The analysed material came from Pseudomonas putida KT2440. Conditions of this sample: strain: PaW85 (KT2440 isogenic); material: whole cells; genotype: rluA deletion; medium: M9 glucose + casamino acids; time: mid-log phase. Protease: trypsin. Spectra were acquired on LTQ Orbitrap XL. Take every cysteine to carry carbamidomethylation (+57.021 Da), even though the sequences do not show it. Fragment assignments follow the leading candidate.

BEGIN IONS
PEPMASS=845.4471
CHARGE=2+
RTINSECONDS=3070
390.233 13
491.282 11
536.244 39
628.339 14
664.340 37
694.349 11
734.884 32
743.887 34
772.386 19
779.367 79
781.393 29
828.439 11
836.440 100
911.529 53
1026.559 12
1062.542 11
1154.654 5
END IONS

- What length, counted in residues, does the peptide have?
  The peptide has 15 residues.

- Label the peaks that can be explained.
  y4 (390.233) | y5 (491.282) | y6 (628.339) | y9 (911.529) | y10 (1026.559) | y11 (1154.654) | b4 (536.244) | b5 (664.340) | b6 (779.367) | b9 (1062.542) | b12++ (694.349) | b13++ (743.887) | b14++ (772.386) | b13-H2O++ (734.884) | precursor-H2O++ (836.440)

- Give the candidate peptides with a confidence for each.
  YRTDKN[Deamidated]GIIHTSVGK (near certain)

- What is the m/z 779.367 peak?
  At m/z 779.367: b6, corresponding to the first 6 residues (YRTDKN), charge 1+.

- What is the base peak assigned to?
  m/z 836.440 is identified as precursor-H2O++, representing the whole peptide after loss of water.

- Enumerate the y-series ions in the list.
  y4, y5, y6, y9, y10 and y11.

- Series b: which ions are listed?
  b4, b5, b6, b9, b12, b13 and b14.